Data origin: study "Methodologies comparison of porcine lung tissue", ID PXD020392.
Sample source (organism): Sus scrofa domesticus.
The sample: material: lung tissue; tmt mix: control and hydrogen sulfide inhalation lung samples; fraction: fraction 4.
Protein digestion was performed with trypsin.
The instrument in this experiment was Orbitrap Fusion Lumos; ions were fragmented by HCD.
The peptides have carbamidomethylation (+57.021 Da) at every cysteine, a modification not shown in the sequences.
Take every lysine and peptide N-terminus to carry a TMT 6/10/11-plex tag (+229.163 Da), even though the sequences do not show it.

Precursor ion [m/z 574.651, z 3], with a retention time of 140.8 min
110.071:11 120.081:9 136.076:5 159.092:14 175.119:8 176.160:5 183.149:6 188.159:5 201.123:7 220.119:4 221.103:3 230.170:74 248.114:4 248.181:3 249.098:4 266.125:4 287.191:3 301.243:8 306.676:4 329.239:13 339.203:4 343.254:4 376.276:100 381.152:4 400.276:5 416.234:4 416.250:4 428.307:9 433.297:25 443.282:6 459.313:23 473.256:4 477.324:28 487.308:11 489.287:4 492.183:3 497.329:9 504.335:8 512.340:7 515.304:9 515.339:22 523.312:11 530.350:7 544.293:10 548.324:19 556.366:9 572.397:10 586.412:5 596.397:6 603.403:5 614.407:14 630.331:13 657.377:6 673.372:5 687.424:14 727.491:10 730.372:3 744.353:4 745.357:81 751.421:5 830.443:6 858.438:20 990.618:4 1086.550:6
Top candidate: GIDDDLLDLM[+15.9949]K
How sure: confident
Mods: oxidation on M10; Calculated mass: 1720.9323 Da; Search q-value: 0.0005; Measured neutral mass: 1720.931 Da; Residues whose order the peaks leave open: none
Ion assignments: 230.170 cleaved tag | 287.191 b1 | 376.276 y1 | 400.276 b2 | 459.313 y2-CH4SO | 487.308 a3 | 515.304 b3 | 523.312 y2 | 572.397 y3-CH4SO | 630.331 b4 | 687.424 y4-CH4SO | 745.357 b5 | 751.421 y4 | 830.443 a6 | 858.438 b6 | 1086.550 b8